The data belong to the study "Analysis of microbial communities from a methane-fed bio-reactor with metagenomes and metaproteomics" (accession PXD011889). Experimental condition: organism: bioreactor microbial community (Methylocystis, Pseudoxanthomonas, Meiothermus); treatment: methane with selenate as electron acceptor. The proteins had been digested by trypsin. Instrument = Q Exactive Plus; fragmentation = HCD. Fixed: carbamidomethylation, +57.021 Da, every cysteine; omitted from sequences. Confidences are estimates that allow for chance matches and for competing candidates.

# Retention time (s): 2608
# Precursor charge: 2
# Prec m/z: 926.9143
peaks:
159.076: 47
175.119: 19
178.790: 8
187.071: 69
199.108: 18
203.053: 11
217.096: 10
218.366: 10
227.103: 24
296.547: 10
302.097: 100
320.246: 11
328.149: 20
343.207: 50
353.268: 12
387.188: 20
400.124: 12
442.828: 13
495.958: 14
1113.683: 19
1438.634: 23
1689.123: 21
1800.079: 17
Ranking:
1. DADLPETFVDYEDAPR: 0.90
PTMs: none
Mass error: -1.2 ppm
Matched intensity: 66%
Bonds covered: 5 of 15
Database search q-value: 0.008
Precursor neutral mass: 1851.814 Da
Order taken from the database: D1-A2, P5-D13, A14-P15
What each peak is:
159.076	a2
175.119	y1
187.071	b2
199.108	internal-PE-CO
227.103	internal-PE
302.097	b3
328.149	internal-PET
343.207	y3
1438.634	y12